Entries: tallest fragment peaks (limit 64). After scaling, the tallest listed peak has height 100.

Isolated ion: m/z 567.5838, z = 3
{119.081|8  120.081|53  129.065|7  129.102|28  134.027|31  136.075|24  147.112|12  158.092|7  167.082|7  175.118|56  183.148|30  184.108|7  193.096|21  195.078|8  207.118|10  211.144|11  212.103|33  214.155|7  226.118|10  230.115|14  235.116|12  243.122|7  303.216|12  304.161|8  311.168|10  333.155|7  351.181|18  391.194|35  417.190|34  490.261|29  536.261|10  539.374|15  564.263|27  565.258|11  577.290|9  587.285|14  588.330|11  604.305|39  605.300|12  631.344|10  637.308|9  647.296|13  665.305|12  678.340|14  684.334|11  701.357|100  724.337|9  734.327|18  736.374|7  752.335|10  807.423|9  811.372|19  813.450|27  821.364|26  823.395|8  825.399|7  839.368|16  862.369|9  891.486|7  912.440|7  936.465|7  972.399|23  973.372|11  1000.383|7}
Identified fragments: 175.118 is y1, 304.161 is y2, 391.194 is y3, 490.261 is y4, 604.305 is y5, 701.357 is y6, 351.181 is y6++, 417.190 is b3, 564.263 is b4, 665.305 is b5, 333.155 is b5++, 752.335 is b6, 839.368 is b7, 158.092 is y1-NH3, 587.285 is y5-NH3, 684.334 is y6-NH3, 647.296 is b5-H2O, 734.327 is b6-H2O, 821.364 is b7-H2O, 536.261 is a4, 637.308 is a5, 724.337 is a6, 811.372 is a7, 184.108 is internal PN-CO, 212.103 is internal PN, 311.168 is internal PNV, 120.081 is imm F
Assignment: RMEFTSSC(cam)PNVSER selected as M+1 (50%) or RMEFTSSC(cam)PN(deam)VSER (5%)
Either deamidation, or the instrument picked a heavier isotope.
Measured neutral mass: 1699.730 Da (M+1 peak)

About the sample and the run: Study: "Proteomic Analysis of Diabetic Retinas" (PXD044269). Species sampled: Mus musculus. The study asks how diabetes changes the retinal proteome and O-glycoproteome in mice. Retinas from streptozotocin-induced diabetic and vehicle-treated control mice were taken 12 weeks after injection and analysed by global GeLC-MS/MS proteomics, with a separate O-glycan enriched workflow. Sample details: strain: C57BL/6J; material: retina; extract: global proteome (no glycan enrichment). Proteins were digested with trypsin. Instrument: LTQ Orbitrap Velos, HCD.